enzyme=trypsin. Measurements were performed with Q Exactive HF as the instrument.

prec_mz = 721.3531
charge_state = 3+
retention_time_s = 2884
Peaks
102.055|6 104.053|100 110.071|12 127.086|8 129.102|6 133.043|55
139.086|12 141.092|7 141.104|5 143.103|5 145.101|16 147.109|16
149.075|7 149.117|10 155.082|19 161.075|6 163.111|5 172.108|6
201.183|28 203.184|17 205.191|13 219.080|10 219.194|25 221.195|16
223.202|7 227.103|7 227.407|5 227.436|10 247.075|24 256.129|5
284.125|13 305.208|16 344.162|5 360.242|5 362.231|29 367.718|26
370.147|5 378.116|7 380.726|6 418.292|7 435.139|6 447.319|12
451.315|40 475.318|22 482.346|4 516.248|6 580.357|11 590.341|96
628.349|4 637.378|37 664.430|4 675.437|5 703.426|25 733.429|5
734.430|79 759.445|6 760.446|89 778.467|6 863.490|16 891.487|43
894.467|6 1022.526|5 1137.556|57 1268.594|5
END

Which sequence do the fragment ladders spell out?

The precursor is at m/z 721.3531, its charge is 3+, and its neutral mass is 2161.037 Da.

y series (read from the C-terminus; start 19.018, water plus a proton):
y1 451.315: +432.297 = K(+304.21)
y2 580.357: +129.042 = E
y3 637.378: +57.021 = G
y4 734.430: +97.052 = P
y5 894.467: +160.037 = C(+57.02)
How far from the last y ion to MH+? 1267.58 = an open gap

Reading the b ions from the N-terminus, with a proton (1.007) as the start:
b1 362.231: +361.224 = G with the terminal +304.21
b2 475.318: +113.087 = L/I
b3 590.341: +115.023 = D
b4 703.426: +113.085 = L/I
b5 760.446: +57.020 = G
b6 891.487: +131.041 = M
b7 1022.526: +131.039 = M
b8 1137.556: +115.030 = D
b9 1268.594: +131.038 = M

Assigned peptide (itraq8)-GLDIGMMDMC(cam)PGEK(itraq8), theoretical mass 2161.050 Da. The steps do not tell L from I, so the letters chosen there are not shown by the ladders.

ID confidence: 99%
Peaks accounted for:
* 104.053 = Imm-M
* 590.341 = b3
* 760.446 = b5
* 734.430 = y4
* 1137.556 = b8
* 133.043 = Imm-C(cam)
* 891.487 = b6
* 451.315 = y1
* 637.378 = y3
* 362.231 = b1
* 367.718 = y4 2+
* 703.426 = b4
* 247.075 = int. MD
* 475.318 = b2
* 155.082 = int. PG
* 863.490 = a6
* 305.208 = whole tag
* 447.319 = a2
* 580.357 = y2
* 219.080 = int. MD-CO
* 127.086 = int. PG-CO
* 894.467 = y5
* 102.055 = Imm-E
* 1022.526 = b7
* 1268.594 = b9